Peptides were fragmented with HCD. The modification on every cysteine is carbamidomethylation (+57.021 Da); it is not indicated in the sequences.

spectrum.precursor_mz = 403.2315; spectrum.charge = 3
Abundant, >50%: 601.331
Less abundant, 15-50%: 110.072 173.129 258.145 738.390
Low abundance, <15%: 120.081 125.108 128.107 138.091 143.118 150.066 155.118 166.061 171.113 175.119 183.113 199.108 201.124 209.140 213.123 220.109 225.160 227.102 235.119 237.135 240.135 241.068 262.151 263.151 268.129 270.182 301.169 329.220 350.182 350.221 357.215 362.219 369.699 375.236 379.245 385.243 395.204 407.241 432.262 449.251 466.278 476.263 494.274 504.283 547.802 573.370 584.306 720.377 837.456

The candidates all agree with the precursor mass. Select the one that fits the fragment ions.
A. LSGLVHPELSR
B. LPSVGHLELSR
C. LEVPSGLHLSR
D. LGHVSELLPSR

A: LSGLVHPELSR. Ion matches (b and y): 12 for A, 5 for B, 4 for C and 6 for D.

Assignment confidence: confident
Peak annotations: 110.072 (imm(H)), 143.118 (int. GL-28), 171.113 (int. GL), 173.129 (a2), 175.119 (y1), 183.113 (b2-18), 199.108 (int. PE-28), 201.124 (b2), 209.140 (int. VH-28), 227.102 (int. PE), 235.119 (int. HP), 237.135 (int. VH), 240.135 (b3-18), 258.145 (b3), 262.151 (y2), 270.182 (int. GLV), 301.169 (y5(2+)), 350.221 (int. LVH), 357.215 (int. SGLV), 369.699 (y6(2+)), 375.236 (y3), 407.241 (int. GLVH), 504.283 (y4), 547.802 (y10(2+)), 584.306 (y5-17), 601.331 (y5), 720.377 (y6-18), 738.390 (y6), 837.456 (y7)